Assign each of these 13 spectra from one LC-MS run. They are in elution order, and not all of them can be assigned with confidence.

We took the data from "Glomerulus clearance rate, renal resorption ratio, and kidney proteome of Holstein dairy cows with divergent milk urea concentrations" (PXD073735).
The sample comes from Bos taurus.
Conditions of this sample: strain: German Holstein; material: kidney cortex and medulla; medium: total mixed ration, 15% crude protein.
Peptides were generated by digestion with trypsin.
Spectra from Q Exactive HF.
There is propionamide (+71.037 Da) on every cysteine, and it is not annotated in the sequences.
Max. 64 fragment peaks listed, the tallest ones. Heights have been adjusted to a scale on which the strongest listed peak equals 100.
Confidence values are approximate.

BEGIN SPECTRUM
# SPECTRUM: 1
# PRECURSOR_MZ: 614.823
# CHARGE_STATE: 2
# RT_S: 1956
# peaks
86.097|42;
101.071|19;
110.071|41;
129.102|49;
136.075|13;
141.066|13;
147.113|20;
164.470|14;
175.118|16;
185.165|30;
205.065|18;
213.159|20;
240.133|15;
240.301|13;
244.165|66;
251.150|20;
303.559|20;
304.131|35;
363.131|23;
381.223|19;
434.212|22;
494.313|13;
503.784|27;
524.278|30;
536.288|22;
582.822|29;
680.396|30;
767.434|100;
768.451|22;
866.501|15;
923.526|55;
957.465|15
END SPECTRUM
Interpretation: SAM[Oxidation]GVSSVIHPK (99%)
Matched peaks:
767.43 y7
244.17 y2
923.53 y9
129.10 y1-H2O
86.10 immonium L/I
110.07 immonium H
304.13 internal M[Oxidation]GV
680.40 y6
185.17 internal VI-CO
582.82 precursor-CH4SO++
363.13 b4
213.16 internal VI
147.11 y1
251.15 internal IH
381.22 y3
205.07 internal M[Oxidation]G
866.50 y8
141.07 b2-H2O
494.31 y4

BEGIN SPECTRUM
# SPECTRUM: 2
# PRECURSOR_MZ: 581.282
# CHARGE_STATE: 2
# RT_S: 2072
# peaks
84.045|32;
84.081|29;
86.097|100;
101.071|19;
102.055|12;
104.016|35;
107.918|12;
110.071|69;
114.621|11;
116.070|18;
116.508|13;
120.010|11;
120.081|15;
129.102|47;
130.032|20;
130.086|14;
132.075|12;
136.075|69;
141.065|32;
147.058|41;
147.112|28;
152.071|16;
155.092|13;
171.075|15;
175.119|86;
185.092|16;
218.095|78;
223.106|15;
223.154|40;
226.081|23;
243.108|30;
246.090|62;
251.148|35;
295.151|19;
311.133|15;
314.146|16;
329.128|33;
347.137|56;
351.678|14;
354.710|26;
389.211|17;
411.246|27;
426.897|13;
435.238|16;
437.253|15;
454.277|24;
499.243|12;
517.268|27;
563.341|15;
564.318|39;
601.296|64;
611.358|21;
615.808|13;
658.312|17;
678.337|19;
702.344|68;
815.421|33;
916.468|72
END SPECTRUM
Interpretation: CATITPDE[Methyl]AR (85%)
Matched peaks:
86.10 immonium L/I
175.12 y1
218.10 a2
916.47 y8
702.34 y6
601.30 y5
246.09 b2
347.14 b3
147.06 a1
815.42 y7
329.13 b3-H2O
389.21 y3
658.31 b6
351.68 y6++

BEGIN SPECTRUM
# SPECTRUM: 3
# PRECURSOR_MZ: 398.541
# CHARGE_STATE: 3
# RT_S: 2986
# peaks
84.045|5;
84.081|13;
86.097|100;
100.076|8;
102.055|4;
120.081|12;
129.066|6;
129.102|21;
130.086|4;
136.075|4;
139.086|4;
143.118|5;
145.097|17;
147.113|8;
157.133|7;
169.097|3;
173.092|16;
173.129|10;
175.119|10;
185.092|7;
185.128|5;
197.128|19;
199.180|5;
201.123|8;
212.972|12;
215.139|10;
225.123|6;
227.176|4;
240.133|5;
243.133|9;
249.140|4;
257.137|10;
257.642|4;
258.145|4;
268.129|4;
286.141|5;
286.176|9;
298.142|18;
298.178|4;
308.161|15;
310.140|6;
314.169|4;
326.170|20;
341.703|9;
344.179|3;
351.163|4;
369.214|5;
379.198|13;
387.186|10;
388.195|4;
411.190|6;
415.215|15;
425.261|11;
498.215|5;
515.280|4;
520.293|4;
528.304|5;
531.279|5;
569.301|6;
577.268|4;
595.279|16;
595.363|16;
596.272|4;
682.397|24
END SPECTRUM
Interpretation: EITALAPSTM[Dioxidation]K (90%)
Matched peaks:
86.10 immonium L/I
129.10 y1-H2O
326.17 b3-H2O
298.14 y5++
595.28 y5
415.22 b4
84.08 immonium K-NH3
215.14 a2
286.18 internal ITA
243.13 b2
147.11 y1
310.14 y2
225.12 b2-H2O
411.19 y3
84.05 immonium E-H2O
286.14 internal PST
528.30 b5
498.22 y4
369.21 internal LAPS
102.06 a1
268.13 internal PST-H2O
577.27 y5-H2O
130.09 y1-NH3
344.18 b3

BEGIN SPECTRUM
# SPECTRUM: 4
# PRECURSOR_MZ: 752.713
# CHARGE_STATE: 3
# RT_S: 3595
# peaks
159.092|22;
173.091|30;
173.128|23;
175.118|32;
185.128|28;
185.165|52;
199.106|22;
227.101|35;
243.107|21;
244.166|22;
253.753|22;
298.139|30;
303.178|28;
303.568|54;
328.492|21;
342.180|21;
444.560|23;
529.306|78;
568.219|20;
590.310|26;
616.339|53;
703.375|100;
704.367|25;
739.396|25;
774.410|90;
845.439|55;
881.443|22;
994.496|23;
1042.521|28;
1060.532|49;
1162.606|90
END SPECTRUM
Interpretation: AEPEAGLTGLGAQGGTAASSPLSGR picked at isotope +1 (90%)
Matched peaks:
703.38 y7
774.41 y8
529.31 y5
845.44 y9
616.34 y6
1060.53 y12
227.10 internal EP
175.12 y1
298.14 b3
173.09 a2
1042.52 y12-H2O
199.11 internal EP-CO
243.11 internal QGG

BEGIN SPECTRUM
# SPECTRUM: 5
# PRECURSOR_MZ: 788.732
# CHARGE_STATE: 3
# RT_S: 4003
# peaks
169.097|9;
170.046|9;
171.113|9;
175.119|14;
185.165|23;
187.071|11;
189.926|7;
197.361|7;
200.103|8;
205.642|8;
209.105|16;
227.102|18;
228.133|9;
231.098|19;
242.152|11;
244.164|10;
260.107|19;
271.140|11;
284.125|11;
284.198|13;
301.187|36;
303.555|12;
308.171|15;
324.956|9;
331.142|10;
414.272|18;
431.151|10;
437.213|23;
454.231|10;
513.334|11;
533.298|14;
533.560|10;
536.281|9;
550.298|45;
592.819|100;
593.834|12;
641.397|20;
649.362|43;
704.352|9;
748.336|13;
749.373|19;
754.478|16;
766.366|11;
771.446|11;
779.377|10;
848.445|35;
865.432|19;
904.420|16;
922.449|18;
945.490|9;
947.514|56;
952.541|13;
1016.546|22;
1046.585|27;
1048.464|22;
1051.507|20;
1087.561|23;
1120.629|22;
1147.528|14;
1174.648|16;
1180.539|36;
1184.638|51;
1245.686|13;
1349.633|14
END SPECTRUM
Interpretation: AHVEIVTDGEEPADM[Oxidation]IQVLGPK (99%)
Matched peaks:
592.82 y11++
1184.64 y11
550.30 b5
649.36 b6
1180.54 b11
301.19 y3
1087.56 y10
437.21 b4
1016.55 y9
1120.63 y11-CH4SO
641.40 y6
1051.51 b10
865.43 b8
922.45 b9
414.27 y4
227.10 internal EP
209.11 b2
754.48 y7
308.17 b3
952.54 y9-CH4SO
284.13 internal PAD
513.33 y5
242.15 internal IQ
187.07 internal GE
244.16 y2
171.11 internal LG
169.10 internal PA
228.13 internal QV

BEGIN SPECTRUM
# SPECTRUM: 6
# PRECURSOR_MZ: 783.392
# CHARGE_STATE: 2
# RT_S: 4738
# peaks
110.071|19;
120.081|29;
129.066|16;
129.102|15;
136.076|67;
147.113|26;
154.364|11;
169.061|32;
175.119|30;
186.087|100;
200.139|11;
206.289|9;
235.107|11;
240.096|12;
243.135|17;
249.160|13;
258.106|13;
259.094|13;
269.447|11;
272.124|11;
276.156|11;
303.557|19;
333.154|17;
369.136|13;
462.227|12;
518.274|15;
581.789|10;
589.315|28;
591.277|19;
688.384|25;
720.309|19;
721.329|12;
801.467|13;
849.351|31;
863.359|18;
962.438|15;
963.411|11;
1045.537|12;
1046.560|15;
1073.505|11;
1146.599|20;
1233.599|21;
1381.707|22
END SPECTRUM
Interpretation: GQFSTDELVAE[Methyl]VEK (85%)
Matched peaks:
186.09 b2
169.06 b2-NH3
120.08 immonium F
589.32 y5
147.11 y1
688.38 y6
1233.60 y11
1146.60 y10
243.14 internal EL
333.15 b3
518.27 y4
129.10 y1-H2O
801.47 y7
1045.54 y9
235.11 internal FS
276.16 y2

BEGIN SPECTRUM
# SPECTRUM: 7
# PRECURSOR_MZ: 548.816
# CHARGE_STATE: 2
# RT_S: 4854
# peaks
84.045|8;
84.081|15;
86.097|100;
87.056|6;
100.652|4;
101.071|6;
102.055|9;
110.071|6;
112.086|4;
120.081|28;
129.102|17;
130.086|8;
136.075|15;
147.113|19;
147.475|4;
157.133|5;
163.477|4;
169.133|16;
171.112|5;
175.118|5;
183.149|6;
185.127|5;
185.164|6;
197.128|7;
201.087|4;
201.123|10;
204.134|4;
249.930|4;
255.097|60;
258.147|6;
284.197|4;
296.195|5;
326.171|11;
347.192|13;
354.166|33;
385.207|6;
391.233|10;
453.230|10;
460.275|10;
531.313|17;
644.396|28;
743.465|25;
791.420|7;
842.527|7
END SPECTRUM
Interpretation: [Formyl]-EPVVLALAEK (90%)
Matched peaks:
86.10 immonium L/I
255.10 b2
354.17 b3
644.40 y6
743.47 y7
147.11 y1
129.10 y1-H2O
531.31 y5
169.13 internal PV-CO
84.08 immonium K-NH3
347.19 y3
326.17 a3
460.28 y4
453.23 b4
102.06 immonium E
84.05 immonium E-H2O
130.09 y1-NH3
197.13 internal PV
842.53 y8
258.15 y2-H2O
385.21 internal ALAE
185.13 internal LA
157.13 internal LA-CO
296.20 internal PVV
284.20 internal VLA
201.09 internal AE

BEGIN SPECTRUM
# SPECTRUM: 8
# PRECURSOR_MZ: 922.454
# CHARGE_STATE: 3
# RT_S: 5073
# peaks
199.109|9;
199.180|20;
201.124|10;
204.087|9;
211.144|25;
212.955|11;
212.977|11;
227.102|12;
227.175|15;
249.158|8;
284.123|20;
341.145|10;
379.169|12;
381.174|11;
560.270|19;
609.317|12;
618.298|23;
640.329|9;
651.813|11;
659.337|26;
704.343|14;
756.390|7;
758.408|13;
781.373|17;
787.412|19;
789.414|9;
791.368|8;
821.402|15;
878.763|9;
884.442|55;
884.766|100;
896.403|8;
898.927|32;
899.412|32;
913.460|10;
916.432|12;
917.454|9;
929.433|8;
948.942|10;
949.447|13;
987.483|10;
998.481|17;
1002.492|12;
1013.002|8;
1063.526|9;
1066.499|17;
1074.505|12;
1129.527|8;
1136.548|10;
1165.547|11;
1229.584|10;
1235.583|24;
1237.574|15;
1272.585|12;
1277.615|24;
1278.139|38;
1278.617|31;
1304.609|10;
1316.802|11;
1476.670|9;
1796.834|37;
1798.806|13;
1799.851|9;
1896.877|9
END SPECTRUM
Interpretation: no confident match

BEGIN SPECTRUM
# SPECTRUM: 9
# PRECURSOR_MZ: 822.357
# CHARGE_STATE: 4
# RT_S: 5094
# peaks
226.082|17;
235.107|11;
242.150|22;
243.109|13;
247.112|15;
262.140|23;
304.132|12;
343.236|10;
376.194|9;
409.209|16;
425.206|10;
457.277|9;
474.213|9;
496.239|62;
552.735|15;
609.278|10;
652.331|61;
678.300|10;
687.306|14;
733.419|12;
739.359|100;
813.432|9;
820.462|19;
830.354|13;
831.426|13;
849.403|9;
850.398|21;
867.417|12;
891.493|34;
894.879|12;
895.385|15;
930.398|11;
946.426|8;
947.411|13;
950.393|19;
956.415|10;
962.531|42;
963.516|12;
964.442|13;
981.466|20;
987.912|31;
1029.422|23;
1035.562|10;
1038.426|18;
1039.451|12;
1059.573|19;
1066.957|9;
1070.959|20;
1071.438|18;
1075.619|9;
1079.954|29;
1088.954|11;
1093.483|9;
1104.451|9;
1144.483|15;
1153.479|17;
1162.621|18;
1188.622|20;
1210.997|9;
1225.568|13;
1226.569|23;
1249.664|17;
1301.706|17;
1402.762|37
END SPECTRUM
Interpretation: MTVAHM[Oxidation]W[Dioxidation]FDNQIHEADTTENQSGVSFDK (60%); alternatively M[Oxidation]TVAHMW[Dioxidation]FDNQIHEADTTENQSGVSFDK (15%)
Positional isomers that this scan does not fully resolve.
Matched peaks, taking the likeliest candidate:
739.36 y7
496.24 y4
652.33 y6
987.91 b16++
1079.95 b18-H2O++
1029.42 b17-H2O++
262.14 y2
242.15 internal QI
850.40 y8-NH3
981.47 y9
1038.43 b17++
1153.48 b19++
409.21 y3
895.39 b14++ iso1
1144.48 b19-H2O++
687.31 b6
830.35 b13++
243.11 internal NQ
964.44 y9-NH3
867.42 y8
894.88 b14++
235.11 internal SF
1088.95 b18++
930.40 b15++
425.21 y8-H2O++
849.40 y8-H2O
1093.48 y10-NH3

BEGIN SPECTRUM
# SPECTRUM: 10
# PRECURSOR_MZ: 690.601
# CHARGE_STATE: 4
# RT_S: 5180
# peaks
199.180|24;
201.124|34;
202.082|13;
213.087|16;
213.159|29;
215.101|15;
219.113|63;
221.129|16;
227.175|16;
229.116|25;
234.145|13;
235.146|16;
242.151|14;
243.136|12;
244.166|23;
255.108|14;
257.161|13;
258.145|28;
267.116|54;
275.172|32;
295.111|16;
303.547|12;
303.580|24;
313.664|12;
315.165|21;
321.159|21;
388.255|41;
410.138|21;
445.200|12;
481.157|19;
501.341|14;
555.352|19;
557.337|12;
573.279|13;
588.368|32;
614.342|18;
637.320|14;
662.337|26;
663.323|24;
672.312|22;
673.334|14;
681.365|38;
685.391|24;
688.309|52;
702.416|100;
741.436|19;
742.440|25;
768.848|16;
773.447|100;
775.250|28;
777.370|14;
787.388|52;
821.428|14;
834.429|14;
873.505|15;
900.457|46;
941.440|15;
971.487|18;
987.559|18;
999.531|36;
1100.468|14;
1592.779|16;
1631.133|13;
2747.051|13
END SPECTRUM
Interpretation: YMDSYDIVLVKDESLDVANSILQK picked at isotope +1 (90%)
Matched peaks:
702.42 y6
773.45 y7
267.12 a2
388.26 y3
588.37 y5
275.17 y2
258.15 y2-NH3
775.25 b6
685.39 y6-NH3
410.14 b3
315.17 internal NSI
481.16 internal DSYD
987.56 y9
295.11 b2
821.43 y15-NH3++
501.34 y4
777.37 b13-H2O++
257.16 y2-H2O

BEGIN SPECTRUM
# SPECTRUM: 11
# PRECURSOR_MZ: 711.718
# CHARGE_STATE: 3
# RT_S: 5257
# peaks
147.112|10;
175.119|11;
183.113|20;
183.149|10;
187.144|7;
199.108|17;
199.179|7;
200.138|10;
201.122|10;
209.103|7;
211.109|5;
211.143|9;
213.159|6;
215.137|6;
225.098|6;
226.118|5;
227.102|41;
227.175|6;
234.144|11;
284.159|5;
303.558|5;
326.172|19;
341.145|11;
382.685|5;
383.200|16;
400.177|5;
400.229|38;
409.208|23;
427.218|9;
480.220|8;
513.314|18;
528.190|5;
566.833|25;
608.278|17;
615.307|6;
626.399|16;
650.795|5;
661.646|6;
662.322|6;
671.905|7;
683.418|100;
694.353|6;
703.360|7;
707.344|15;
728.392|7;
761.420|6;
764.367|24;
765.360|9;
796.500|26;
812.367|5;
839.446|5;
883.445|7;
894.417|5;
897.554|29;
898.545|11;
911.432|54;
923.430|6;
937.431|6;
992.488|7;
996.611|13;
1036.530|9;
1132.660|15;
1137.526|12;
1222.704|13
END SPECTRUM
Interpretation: AHAEAQVGFPEVTLGILPGAR (99%)
Matched peaks:
683.42 y7
911.43 b9
227.10 internal PE
400.23 y4
897.55 y9
796.50 y8
764.37 b8
183.11 internal VT-H2O
326.17 internal PEV
513.31 y5
608.28 b6
199.11 internal PE-CO
626.40 y6
383.20 y4-NH3
707.34 b7
996.61 y10
1222.70 y12
1137.53 b11
175.12 y1
183.15 internal LP-CO
201.12 internal VT
427.22 internal PEVT
211.14 internal LP
480.22 b5
209.10 b2
883.45 a9
199.18 internal IL-CO
187.14 internal TL-CO
215.14 internal TL
227.18 internal IL
894.42 b9-NH3
382.69 b8++
226.12 internal PGA

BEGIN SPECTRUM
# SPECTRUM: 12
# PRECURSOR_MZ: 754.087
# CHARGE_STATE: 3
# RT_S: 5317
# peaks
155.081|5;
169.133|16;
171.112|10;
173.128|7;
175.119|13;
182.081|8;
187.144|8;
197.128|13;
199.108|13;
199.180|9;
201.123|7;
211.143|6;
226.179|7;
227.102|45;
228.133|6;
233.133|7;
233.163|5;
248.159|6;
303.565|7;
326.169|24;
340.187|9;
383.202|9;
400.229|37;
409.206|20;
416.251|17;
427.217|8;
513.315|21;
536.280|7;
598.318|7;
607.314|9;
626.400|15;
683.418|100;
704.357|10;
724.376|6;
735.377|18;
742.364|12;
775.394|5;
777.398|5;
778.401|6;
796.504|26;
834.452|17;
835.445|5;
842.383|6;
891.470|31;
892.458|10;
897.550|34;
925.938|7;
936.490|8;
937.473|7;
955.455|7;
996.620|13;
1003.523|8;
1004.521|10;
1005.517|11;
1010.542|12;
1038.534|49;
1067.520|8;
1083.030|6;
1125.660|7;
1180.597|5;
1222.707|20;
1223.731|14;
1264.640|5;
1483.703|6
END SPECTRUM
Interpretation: IAHAE[Methyl]AQVGFPEVTLGILPGAR (85%)
Matched peaks:
683.42 y7
1038.53 b10
227.10 internal PE
400.23 y4
897.55 y9
891.47 b9
796.50 y8
326.17 internal PEV
513.32 y5
1222.71 y12
735.38 b7
834.45 b8
626.40 y6
199.11 internal PE-CO
175.12 y1
996.62 y10
1010.54 a10
171.11 internal LG
383.20 y4-NH3
607.31 b6
427.22 internal PEVT
536.28 b5
173.13 internal VT-CO
201.12 internal VT
1125.66 y11
211.14 internal LP
228.13 internal QV
155.08 internal PG
1264.64 b12

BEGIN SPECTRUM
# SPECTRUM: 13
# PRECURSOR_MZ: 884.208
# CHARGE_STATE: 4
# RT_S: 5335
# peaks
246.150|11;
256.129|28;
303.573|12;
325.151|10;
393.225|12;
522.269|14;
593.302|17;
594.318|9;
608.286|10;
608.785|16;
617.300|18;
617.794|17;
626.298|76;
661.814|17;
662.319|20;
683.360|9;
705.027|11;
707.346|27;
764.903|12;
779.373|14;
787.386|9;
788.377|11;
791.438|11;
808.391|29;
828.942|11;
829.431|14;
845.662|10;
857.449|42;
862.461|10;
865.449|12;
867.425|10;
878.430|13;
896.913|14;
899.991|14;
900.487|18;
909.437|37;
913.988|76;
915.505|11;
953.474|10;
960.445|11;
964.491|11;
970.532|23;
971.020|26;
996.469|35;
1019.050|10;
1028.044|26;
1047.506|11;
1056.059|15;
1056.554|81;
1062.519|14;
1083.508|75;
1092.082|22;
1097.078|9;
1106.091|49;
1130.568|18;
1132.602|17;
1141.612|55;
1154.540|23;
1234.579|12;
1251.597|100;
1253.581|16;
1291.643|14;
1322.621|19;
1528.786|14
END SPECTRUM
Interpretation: DLAGILAHALETSHVQGILN[Deamidated]GVAPASSTTNAEFAR picked at isotope +1 (90%)
Matched peaks:
1251.60 y12
1056.55 b21++
913.99 b18++
626.30 y12++
1083.51 y10
1141.61 b23++
1106.09 b22++
857.45 b17++
909.44 y8
996.47 y9
808.39 y7
256.13 internal PAS
707.35 y6
1028.04 b20++
970.53 b19++
1154.54 y11
662.32 y13++ iso1
1322.62 y13
617.30 y12-H2O++
593.30 y5
1132.60 b23-H2O++
661.81 y13++
617.79 y12-NH3++
522.27 y4
1528.79 b15
1234.58 y12-NH3
393.23 y3
764.90 b15++
828.94 b16++
791.44 b8
788.38 y16-H2O++
1019.05 b20-H2O++
594.32 b12-H2O++
1097.08 b22-H2O++